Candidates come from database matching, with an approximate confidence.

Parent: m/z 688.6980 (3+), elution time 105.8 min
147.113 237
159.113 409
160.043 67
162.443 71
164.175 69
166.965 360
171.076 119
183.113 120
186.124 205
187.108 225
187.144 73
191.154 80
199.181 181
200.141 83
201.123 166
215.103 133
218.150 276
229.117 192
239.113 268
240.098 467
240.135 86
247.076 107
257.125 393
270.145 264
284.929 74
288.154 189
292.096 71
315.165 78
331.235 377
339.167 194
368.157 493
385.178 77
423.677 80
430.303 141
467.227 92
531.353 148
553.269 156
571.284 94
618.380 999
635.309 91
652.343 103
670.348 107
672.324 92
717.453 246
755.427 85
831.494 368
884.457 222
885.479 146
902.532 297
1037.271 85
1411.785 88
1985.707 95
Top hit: SVQQQVVDMFANVSTVLAK
ID confidence: very strong
Modified residues: none
Calculated monoisotopic mass: 2063.0721 Da
Matched intensity: 59%
Cleavages seen: 14 of 18
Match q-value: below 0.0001
Source protein: Catalase (BG04_855, A0A0B6AD05)
Neutral mass: 2063.072 Da
Peak assignments: [(147.11, "y1"), (159.11, "a2"), (187.11, "b2"), (200.14, "y2-H2O"), (201.12, "y2-NH3"), (215.10, "int. VD"), (218.15, "y2"), (247.08, "int. DM"), (257.13, "int. QQ"), (270.15, "int. VST-H2O"), (288.15, "int. VST"), (315.17, "b3"), (331.24, "y3"), (430.30, "y4"), (531.35, "y5"), (553.27, "b5-H2O"), (571.28, "b5"), (618.38, "y6"), (652.34, "b6-H2O"), (670.35, "b6"), (717.45, "y7"), (831.49, "y8"), (884.46, "b8"), (902.53, "y9")]

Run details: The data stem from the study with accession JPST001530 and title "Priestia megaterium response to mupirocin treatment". In terms of species, the sample is from Priestia megaterium NBRC 15308 = ATCC 14581. Sample conditions: strain: NBRC 15308 (ATCC 14581). Proteins were digested with trypsin. What were the spectra measured on? Q Exactive.